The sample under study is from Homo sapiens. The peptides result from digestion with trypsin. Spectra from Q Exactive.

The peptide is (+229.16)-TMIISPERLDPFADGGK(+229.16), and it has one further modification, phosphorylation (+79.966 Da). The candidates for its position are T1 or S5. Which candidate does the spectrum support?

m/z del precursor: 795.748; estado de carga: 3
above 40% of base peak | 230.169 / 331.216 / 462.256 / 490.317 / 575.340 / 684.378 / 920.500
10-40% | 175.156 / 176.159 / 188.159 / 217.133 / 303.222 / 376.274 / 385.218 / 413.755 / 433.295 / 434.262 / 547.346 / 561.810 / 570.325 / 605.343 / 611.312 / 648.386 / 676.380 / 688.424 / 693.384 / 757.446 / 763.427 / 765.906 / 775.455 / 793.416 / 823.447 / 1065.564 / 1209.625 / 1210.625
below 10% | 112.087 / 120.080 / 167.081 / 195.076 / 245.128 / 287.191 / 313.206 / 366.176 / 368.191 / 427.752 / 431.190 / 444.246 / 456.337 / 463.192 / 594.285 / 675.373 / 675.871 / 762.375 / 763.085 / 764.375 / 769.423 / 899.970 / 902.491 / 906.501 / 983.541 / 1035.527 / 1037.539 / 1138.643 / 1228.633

With the modification on S5 there is a fit to b1 at 331.216, b2 at 462.256 and b3 at 575.340; with it on T1 there is not. S5 is the modified position, so the peptide reads (+229.16)-TMIIS(+79.97)PERLDPFADGGK(+229.16).

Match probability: 99%
Peak assignments: [(376.27, "y1"), (433.30, "y2"), (490.32, "y3"), (605.34, "y4"), (676.38, "y5"), (823.45, "y6"), (920.50, "y7"), (1035.53, "y8"), (765.91, "y12++"), (331.22, "b1"), (462.26, "b2"), (575.34, "b3"), (688.42, "b4"), (902.49, "y7-H2O"), (444.25, "b2-H2O"), (757.45, "b5-H3PO4"), (983.54, "b7-H3PO4"), (570.33, "b8-H3PO4++"), (684.38, "b10-H3PO4++"), (303.22, "a1"), (434.26, "a2"), (547.35, "a3"), (763.09, "prec-H3PO4+++"), (217.13, "int(PF-CO)"), (245.13, "int(PF)"), (385.22, "int(RLD)"), (431.19, "int(DPFA)"), (611.31, "int(PERLD)"), (112.09, "Imm-R-NH3"), (120.08, "Imm-F"), (230.17, "intact tag")]